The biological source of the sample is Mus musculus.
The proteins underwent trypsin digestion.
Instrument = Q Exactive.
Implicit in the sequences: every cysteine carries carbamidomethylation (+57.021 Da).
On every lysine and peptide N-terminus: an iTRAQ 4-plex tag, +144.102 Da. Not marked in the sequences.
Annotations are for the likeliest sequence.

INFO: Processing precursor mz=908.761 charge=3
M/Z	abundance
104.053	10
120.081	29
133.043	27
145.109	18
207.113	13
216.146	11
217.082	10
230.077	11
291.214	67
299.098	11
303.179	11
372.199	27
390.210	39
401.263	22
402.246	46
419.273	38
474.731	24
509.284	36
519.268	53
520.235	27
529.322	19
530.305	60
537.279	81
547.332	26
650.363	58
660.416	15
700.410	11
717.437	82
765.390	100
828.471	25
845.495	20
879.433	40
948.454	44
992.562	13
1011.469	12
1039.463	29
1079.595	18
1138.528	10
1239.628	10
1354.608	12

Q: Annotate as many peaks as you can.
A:
291.214: y1
419.273: y2
547.332: y3
660.416: y4
717.437: y5
845.495: y6
992.562: y7
1079.595: y8
1239.628: y9
216.146: b1
303.179: b2
390.210: b3
537.279: b4
650.363: b5
765.390: b6
879.433: b7
1039.463: b8
1138.528: b9
1354.608: b11
401.263: y2-H2O
402.246: y2-NH3
529.322: y3-H2O
530.305: y3-NH3
700.410: y5-NH3
828.471: y6-NH3
372.199: b3-H2O
519.268: b4-H2O
509.284: a4
1011.469: a8
217.082: int. TD
230.077: int. DN
104.053: imm. M
120.081: imm. F
133.043: imm. C(cam)
145.109: whole tag

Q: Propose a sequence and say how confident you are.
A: ASSFLDNCVTDMCSFQGLQQK (99%)